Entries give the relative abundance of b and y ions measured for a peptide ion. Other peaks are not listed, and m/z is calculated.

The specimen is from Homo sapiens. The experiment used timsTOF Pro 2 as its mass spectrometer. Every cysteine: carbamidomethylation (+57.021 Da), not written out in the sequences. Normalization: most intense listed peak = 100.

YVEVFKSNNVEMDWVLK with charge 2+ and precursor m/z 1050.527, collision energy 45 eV
392.182 90 b3
491.250 43 b4
545.345 51 y4
638.318 100 b5
660.372 20 y5
853.445 22 b7
1133.566 22 y9
1247.609 47 y10
1334.641 51 y11

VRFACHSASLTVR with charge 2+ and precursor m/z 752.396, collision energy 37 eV
256.177 61 b2
634.313 26 b5
646.388 82 y6
733.420 71 y7
858.404 66 b7
870.479 26 y8
929.441 100 b8
1101.547 26 y10
1248.615 53 y11

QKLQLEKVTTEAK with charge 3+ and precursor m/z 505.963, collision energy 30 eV
347.193 16 y3
370.245 50 b3
388.729 77 y7²⁺
448.240 54 y4
453.251 49 y8²⁺
549.288 100 y5
630.364 36 y11²⁺
648.356 36 y6
776.451 34 y7
1018.578 43 y9

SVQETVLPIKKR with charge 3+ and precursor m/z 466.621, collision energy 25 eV
315.166 21 b3
321.227 42 y5²⁺
377.769 35 y6²⁺
431.309 53 y3
444.209 34 b4
477.827 27 y8²⁺
542.348 56 y9²⁺
544.393 8 y4
606.377 39 y10²⁺
641.446 100 y5
644.325 11 b6
754.530 58 y6
853.598 32 y7
954.646 27 y8
1083.688 17 y9

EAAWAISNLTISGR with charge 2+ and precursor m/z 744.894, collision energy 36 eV
201.087 41 b2
272.124 79 b3
319.172 30 y3
432.257 99 y4
458.203 54 b4
529.241 83 b5
533.304 100 y5
642.325 78 b6
646.388 46 y6
729.357 33 b7
760.431 38 y7
847.463 70 y8
956.484 36 b9
960.547 88 y9
1031.584 76 y10
1057.531 41 b10
1217.664 83 y11
1288.701 26 y12

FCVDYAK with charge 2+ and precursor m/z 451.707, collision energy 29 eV
308.106 28 b2
381.213 93 y3
407.175 25 b3
496.240 80 y4
595.309 100 y5
755.339 41 y6

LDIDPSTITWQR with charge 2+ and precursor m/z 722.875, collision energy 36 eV
303.178 32 y2
342.202 100 b3
457.229 75 b4
489.257 25 y3
554.282 23 b5
590.305 59 y4
703.389 31 y5
804.436 29 y6
891.468 12 y7
988.521 65 y8
1103.548 49 y9
1216.632 64 y10
1331.659 10 y11

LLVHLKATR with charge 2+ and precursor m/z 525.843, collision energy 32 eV
227.175 34 b2
276.167 14 y2
326.244 42 b3
347.204 25 y3
463.303 32 b4
475.299 100 y4
576.387 19 b5
588.383 99 y5
725.442 82 y6
824.510 14 y7
937.594 6 y8